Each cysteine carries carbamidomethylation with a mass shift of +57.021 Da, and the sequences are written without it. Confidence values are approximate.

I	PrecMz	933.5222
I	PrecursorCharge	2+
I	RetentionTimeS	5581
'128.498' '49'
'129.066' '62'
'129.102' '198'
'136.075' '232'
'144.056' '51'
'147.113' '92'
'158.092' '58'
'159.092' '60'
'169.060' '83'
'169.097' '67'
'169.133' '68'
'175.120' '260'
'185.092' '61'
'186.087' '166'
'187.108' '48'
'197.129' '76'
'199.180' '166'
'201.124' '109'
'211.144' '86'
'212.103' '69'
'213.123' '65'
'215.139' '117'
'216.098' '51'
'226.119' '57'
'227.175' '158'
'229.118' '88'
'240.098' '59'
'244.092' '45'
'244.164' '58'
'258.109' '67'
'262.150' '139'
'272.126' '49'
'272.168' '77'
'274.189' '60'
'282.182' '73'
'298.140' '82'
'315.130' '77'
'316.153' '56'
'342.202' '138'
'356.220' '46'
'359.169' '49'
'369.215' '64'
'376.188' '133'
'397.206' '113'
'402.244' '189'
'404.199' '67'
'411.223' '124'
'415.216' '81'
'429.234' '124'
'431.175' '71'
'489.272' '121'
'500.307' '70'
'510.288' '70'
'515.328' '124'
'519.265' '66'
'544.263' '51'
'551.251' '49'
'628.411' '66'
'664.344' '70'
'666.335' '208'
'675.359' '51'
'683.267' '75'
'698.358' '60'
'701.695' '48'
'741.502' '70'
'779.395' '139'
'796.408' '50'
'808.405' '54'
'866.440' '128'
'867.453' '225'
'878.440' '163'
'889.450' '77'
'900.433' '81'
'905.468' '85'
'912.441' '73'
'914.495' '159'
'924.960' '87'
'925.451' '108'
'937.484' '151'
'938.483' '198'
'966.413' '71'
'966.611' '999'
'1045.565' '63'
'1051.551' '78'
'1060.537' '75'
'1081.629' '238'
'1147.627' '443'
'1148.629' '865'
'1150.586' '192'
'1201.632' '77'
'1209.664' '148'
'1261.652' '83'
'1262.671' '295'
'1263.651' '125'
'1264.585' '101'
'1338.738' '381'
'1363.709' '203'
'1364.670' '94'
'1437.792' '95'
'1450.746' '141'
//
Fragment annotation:
mz,ion
158.092,y1-NH3
175.120,y1
199.180,a2
226.119,internal-PGA
227.175,b2
274.189,y2
298.140,internal-LDS-H2O
316.153,internal-LDS
342.202,b3
402.244,y4
411.223,b4-H2O
415.216,internal-LDSV
429.234,b4
431.175,internal-DSVE
510.288,b5-H2O
515.328,y5
628.411,y6
741.502,y7
900.433,b8
966.611,y10
1081.629,y11
1338.738,y13
1437.792,y14
Top hit: LLDSVEQDPGALLLGAVR (0.99)
Theoretical neutral mass: 1865.0258 Da
Error: +2.2 ppm
Intensity explained: 30%
Bonds covered: 12 of 17
From protein: Vacuolar fusion protein MON1 homolog B (Mon1b, Q8BMQ8)
Taxon: Mus musculus
Stretches of unproven order: E6-Q7, P9-A11, G15-A16
Probable second peptide in the scan: GQETSTNPIASIFAWSR/2 at m/z 932.96, with b2 186.087, y2 262.150, b3 315.130, y4 519.265, y5 666.335, y8 937.484, y10 1147.627

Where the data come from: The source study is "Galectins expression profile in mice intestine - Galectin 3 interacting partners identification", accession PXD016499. organism=Mus musculus. Conditions of this sample: strain: C57BL/6; material: jejunum enterocytes. Digestion of the proteins employed trypsin. Tandem mass spectra were obtained by HCD.